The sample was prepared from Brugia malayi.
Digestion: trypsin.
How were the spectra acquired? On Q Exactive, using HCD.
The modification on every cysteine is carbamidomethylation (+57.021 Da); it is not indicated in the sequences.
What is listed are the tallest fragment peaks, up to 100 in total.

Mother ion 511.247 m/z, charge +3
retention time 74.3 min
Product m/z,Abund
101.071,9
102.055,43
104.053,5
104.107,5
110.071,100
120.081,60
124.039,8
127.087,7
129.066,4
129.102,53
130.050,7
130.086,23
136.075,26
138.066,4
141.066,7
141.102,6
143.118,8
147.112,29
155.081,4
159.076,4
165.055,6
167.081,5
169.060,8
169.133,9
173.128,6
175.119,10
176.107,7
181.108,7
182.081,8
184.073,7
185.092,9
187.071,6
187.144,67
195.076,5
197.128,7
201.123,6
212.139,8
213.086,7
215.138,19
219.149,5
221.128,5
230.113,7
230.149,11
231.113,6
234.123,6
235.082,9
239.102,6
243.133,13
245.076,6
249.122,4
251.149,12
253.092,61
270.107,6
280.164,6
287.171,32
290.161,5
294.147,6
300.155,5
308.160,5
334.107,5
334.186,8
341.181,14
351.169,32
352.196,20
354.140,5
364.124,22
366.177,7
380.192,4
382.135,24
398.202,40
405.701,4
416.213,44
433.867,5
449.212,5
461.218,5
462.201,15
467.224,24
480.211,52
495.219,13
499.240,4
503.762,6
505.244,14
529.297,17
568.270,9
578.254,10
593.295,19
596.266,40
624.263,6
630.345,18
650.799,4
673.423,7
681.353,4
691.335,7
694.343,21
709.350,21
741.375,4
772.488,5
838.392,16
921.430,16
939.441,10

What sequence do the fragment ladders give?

The precursor at m/z 511.247, charge 3+, has a neutral mass of 1530.719 Da.

The y ions, taken from the C-terminus, build up from water plus a proton (19.018):
y1 147.112: +128.094 = K
y2 294.147: +147.035 = M(+15.99)
y3 351.169: +57.022 = G
y4 480.211: +129.042 = E
y5 593.295: +113.084 = L/I
y6 694.343: +101.048 = T
The gap from the last y ion to the whole peptide (MH+) is 837.38, which corresponds to a stretch of undetermined residues

b-ion ladder, read starting at the N-terminus, from a single proton (1.007):
b2 215.138: +214.131 = a gap, perhaps L/I + T
b3 352.196: +137.058 = H
b4 467.224: +115.028 = D
b5 596.266: +129.042 = E
b6 709.350: +113.084 = L/I
b7 838.392: +129.042 = E
b8 939.441: +101.049 = T

Sequence with mass gaps: <214.131>HDELETLEGM[+15.9949]K. L is written for L/I.

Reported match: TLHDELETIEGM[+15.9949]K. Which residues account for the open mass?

The gap of 214.131 is TL, calculated 214.132.
Total: 1530.724 Da calculated, 1530.719 Da from the precursor.

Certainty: 99%
Fragment annotation:
m/z 147.112: y1 +K
m/z 294.147: y2 +M[+15.9949]
m/z 351.169: y3 +G
m/z 480.211: y4 +E
m/z 593.295: y5 +I
m/z 694.343: y6 +T
m/z 215.138: b2 +TL
m/z 352.196: b3 +H
m/z 467.224: b4 +D
m/z 596.266: b5 +E
m/z 709.350: b6 +L
m/z 838.392: b7 +E
m/z 939.441: b8 +T
m/z 129.102: y1-H2O
m/z 130.086: y1-NH3
m/z 230.149: y2-CH4SO
m/z 287.171: y3-CH4SO
m/z 416.213: y4-CH4SO
m/z 462.201: y4-H2O
m/z 529.297: y5-CH4SO
m/z 630.345: y6-CH4SO
m/z 197.128: b2-H2O
m/z 334.186: b3-H2O
m/z 449.212: b4-H2O
m/z 578.254: b5-H2O
m/z 691.335: b6-H2O
m/z 921.430: b8-H2O
m/z 461.218: b8-H2O²⁺
m/z 187.144: a2
m/z 568.270: a5
m/z 681.353: a6
m/z 505.244: p-H2O³⁺
m/z 159.076: int EG-CO
m/z 169.060: int EG-H2O
m/z 187.071: int EG
m/z 243.133: int EL
m/z 245.076: int DE
m/z 251.149: int LH
m/z 253.092: int HD
m/z 300.155: int IEG
m/z 334.107: int EGM[+15.9949]
m/z 364.124: int HDE-H2O
m/z 366.177: int LHD
m/z 382.135: int HDE
m/z 495.219: int LHDE
m/z 102.055: imm. E
m/z 104.053: imm. M
m/z 110.071: imm. H